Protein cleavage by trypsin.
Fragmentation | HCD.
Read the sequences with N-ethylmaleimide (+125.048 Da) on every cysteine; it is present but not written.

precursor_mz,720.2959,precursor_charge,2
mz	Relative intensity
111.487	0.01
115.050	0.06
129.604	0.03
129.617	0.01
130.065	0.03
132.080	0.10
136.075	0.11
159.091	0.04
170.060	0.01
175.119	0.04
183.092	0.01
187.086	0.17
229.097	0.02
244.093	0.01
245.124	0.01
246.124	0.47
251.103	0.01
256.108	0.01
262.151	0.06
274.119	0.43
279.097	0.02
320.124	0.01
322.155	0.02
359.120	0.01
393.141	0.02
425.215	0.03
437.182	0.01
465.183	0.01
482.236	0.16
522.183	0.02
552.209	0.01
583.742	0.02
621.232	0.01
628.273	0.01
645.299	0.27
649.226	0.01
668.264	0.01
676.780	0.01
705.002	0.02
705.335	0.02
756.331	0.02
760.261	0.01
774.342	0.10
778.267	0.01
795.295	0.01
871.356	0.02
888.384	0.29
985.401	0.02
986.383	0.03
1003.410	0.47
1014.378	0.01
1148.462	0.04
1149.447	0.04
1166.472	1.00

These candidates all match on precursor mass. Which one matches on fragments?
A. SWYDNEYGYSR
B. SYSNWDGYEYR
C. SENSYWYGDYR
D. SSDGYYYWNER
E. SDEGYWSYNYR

Candidate A: SWYDNEYGYSR. Matched b and y fragment ions: 15 for A, 3 for B, 2 for C, 2 for D and 3 for E.

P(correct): 0.99
Peak identities:
mz,ion
136.075,imm Y
159.091,imm W
175.119,y1
244.093,internal-NE
245.124,y2-NH3
246.124,a2
251.103,internal-YS
256.108,b2-H2O
262.151,y2
274.119,b2
279.097,internal-YD
359.120,internal-DNE
393.141,internal-YDN
425.215,y3
437.182,b3
482.236,y4
522.183,internal-YDNE
552.209,b4
583.742,y9^2
628.273,y5-NH3
645.299,y5
649.226,b5-NH3
668.264,y10-NH3^2
676.780,y10^2
756.331,y6-H2O
774.342,y6
778.267,b6-NH3
795.295,b6
871.356,y7-NH3
888.384,y7
985.401,y8-H2O
986.383,y8-NH3
1003.410,y8
1148.462,y9-H2O
1149.447,y9-NH3
1166.472,y9